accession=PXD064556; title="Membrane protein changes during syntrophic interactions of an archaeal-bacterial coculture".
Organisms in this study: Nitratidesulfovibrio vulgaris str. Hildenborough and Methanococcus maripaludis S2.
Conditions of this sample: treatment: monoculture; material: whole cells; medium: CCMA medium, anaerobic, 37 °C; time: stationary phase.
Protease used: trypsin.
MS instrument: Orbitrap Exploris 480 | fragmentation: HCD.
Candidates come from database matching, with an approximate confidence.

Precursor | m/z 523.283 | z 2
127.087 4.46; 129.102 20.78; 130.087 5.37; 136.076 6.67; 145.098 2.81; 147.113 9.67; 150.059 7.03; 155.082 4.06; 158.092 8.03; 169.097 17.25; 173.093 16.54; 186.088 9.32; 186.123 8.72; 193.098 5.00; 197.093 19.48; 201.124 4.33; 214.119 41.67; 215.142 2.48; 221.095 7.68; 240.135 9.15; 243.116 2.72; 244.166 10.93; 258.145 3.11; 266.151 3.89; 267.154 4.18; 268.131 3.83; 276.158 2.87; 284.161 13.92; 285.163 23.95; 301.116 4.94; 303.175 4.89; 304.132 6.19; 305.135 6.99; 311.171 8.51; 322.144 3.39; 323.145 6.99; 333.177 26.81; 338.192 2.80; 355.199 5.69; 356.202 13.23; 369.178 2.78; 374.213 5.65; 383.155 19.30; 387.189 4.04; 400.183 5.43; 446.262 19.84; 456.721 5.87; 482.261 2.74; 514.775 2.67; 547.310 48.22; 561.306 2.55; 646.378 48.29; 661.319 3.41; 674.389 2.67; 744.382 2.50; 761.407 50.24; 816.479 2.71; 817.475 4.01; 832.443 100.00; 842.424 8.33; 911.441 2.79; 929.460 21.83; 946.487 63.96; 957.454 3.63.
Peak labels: y1+ at 147.113; y2+ at 276.158; y3+ at 333.177; y4+ at 446.262; y5+ at 547.310; y6+ at 646.378; y7+ at 761.407; y8+ at 832.443; y9+ at 946.487; b2+ at 214.119; b4+ at 400.183; y1-H2O+ at 129.102; y1-NH3+ at 130.087; y2-H2O+ at 258.145; y7-NH3+ at 744.382; y9-NH3+ at 929.460; b2-NH3+ at 197.093; b3-NH3+ at 268.131; b4-NH3+ at 383.155; a2+ at 186.123; internal NA-CO at 158.092; internal NA at 186.088; internal VT at 201.124; internal TL at 215.142; internal NAD at 301.116; internal ADVT at 387.189
Putative IDs:
1. VNADVTLGEK, probability 99%
PTMs: none
Theoretical neutral mass: 1044.5451 Da
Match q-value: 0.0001
Protein match: Anaerobic Ribonucleoside-triphosphate reductase (nrdD, Q6M0P2)
Location: 648-657
Precursor neutral mass: 1044.551 Da